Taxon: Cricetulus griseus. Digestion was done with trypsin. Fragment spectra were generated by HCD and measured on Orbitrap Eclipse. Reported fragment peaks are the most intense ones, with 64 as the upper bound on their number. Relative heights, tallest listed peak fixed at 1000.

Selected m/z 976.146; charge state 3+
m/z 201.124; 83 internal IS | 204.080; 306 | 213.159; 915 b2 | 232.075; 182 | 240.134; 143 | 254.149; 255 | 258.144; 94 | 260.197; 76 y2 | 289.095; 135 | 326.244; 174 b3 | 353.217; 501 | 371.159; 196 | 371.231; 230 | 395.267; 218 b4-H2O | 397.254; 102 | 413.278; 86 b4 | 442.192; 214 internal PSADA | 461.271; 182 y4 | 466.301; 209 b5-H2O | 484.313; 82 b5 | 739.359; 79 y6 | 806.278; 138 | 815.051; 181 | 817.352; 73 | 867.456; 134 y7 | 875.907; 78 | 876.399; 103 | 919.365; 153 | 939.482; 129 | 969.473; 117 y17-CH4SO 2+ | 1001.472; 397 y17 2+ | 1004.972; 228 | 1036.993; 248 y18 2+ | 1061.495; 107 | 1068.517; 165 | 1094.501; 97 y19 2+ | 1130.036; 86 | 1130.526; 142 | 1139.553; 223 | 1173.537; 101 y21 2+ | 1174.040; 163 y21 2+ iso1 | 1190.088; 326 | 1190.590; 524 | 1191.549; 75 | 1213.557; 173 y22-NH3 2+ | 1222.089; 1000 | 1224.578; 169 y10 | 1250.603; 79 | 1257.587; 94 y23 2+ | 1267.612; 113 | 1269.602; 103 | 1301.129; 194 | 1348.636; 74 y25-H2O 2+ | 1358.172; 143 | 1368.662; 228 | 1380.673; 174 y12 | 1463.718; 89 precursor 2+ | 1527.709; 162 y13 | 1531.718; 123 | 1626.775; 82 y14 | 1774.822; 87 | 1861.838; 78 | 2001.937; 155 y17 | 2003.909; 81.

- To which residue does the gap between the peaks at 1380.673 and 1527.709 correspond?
  Peak-to-peak difference 147.036; matches methionine (M) with oxidation, residue mass 147.035.

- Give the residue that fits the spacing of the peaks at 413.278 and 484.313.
  The spacing of 71.035 matches alanine (A), whose residue mass is 71.037.

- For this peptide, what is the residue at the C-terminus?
  Lysine, i.e. K.

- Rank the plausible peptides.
  VIISAPSADAPMFVM(ox)GVNQDKYDNSLK
Reliability: almost certain
Competing matches: none found
Another precursor seems to contribute: C(cam)AGC(cam)DELIFSNEYTQAENQNWHLK, charge 3, m/z 976.43; its peaks: b2 232.075, b3 289.095, y3 397.254, b7 806.278, b8 919.365, y7 939.482, y8 1068.517, y9 1139.553, y10 1267.612, y11 1368.662, y12 1531.718, y14 1774.822, y15 1861.838